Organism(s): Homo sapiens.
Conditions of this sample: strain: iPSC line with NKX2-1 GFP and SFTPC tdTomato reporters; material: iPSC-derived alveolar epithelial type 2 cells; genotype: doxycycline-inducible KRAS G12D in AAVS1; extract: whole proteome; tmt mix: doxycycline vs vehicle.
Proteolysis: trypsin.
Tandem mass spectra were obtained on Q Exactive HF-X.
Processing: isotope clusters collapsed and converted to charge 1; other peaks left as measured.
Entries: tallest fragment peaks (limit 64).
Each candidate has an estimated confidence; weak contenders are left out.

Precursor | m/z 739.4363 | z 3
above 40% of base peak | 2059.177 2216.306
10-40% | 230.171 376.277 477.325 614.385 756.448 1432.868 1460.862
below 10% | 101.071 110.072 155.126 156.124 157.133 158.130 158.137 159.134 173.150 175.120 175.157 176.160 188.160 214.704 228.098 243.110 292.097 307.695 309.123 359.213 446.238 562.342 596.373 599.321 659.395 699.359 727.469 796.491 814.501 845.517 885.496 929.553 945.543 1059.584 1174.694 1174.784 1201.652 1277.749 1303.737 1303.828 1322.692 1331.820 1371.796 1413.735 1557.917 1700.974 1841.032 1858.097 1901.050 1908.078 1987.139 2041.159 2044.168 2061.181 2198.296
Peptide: [TMT6plex]-EK[TMT6plex]EK[TMT6plex]EEPPGEK[TMT6plex]
Confidence: very high, 99%
Modified residues: a TMT 6/10/11-plex tag on the N-terminus, a TMT 6/10/11-plex tag on K2, a TMT 6/10/11-plex tag on K4 and a TMT 6/10/11-plex tag on K11; Formula: C87[13C]16H170N18[15N]4O30; Precursor error: -0.0 ppm; Backbone bonds with an ion: 7 of 10; Order not fixed by the main ion series: K2-E3, K4-E5, G9-E10
What each peak is:
* 2216.306 = precursor
* 756.448 = y5
* 230.171 = cleaved tag
* 1460.862 = b6
* 376.277 = y1
* 1432.868 = a6
* 1331.820 = b5
* 659.395 = y4
* 1557.917 = b7
* 562.342 = y3
* 1371.796 = y8
* 1841.032 = b10
* 1303.828 = a5
* 1858.097 = y10
* 885.496 = y6
* 845.517 = b3
* 359.213 = b1
* 929.553 = y10^2